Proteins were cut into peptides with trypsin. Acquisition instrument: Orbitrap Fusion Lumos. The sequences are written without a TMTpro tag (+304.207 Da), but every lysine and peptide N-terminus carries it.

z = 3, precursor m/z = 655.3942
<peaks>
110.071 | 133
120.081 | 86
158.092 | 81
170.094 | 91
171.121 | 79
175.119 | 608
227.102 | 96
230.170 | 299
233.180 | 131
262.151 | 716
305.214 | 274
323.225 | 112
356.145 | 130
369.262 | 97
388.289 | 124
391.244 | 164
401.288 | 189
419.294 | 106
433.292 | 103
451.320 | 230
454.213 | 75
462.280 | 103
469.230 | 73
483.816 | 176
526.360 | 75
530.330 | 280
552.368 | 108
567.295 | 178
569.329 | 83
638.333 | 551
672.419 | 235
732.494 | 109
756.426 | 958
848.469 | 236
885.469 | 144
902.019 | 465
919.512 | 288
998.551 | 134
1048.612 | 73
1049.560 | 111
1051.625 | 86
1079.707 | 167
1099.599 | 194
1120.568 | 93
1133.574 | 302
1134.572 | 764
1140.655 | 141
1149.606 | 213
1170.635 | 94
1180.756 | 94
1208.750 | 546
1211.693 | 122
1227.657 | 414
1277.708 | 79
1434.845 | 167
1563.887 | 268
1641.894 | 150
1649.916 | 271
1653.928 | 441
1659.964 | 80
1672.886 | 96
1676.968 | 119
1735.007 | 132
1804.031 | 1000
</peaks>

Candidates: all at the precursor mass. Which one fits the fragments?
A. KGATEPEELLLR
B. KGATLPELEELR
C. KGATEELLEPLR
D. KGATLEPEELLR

D fits best.

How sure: very strong, 99%
Fragment annotation: 158.092 y1-NH3 | 175.119 y1 | 305.214 intact tag | 356.145 internal-EPE | 369.262 b1++ | 401.288 y3 | 433.292 b3++ | 469.230 internal-LEPE | 483.816 b4++ | 530.330 y4 | 756.426 y6 | 885.469 y7 | 998.551 y8 | 1079.707 b5 | 1099.599 y9 | 1170.635 y10 | 1180.756 a6 | 1208.750 b6 | 1227.657 y11 | 1434.845 b8 | 1563.887 b9 | 1676.968 b10